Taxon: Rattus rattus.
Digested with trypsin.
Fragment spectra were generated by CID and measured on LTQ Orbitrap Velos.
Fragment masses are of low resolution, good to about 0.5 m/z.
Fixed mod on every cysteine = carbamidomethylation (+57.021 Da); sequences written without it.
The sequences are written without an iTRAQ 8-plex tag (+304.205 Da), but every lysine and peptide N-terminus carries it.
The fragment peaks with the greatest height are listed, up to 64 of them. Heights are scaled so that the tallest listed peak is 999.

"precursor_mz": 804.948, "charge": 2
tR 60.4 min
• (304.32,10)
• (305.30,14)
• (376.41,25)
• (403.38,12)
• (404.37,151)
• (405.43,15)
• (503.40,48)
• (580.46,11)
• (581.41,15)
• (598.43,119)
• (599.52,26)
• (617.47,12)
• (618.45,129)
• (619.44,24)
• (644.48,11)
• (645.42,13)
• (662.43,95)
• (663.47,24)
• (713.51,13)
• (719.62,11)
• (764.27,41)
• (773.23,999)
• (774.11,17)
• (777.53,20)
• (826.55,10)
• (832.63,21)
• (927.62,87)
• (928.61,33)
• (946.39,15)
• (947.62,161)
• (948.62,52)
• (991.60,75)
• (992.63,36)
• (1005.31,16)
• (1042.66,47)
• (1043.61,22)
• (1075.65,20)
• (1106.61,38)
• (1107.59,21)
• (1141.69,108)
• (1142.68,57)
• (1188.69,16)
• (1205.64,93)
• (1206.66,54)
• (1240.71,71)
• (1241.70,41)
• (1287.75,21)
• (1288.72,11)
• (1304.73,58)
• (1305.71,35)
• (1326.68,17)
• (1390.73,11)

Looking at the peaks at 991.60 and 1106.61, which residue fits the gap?
Subtraction gives 115.01, which matches the residue mass of aspartate (D) (115.03).

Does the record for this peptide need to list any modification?
Reportable modification: yes; oxidation on M10.

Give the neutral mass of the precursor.
Result 1607.881 Da; calc: (m/z − 1.00728) × 2.

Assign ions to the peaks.
- y5, 662.43
- y8 +TID, 991.60
- y9 +D, 1106.61
- y10 +V, 1205.64
- b1 +V, 404.37
- b2 +V, 503.40
- b3 +D, 618.45
- b5 +TI, 832.63
- b6 +D, 947.62
- b7 +Q, 1075.65
- b9 +LV, 1287.75
- a1, 376.41
- b1+i, 405.43
- b3+i, 619.44
- y5+i, 663.47
- b6+i, 948.62
- y8+i, 992.63
- y9+i, 1107.59
- y10+i, 1206.66
- b9+i, 1288.72

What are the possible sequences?
VVDTIDQLVM[Oxidation]R [99%]

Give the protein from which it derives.
Splicing factor, arginine/serine-rich 14 (Predicted) (Sugp2, A6KA71, Rattus norvegicus), residues 569 to 579.

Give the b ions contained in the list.
b1, b2, b3, b5, b6, b7 and b9.

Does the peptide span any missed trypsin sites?
Zero missed sites.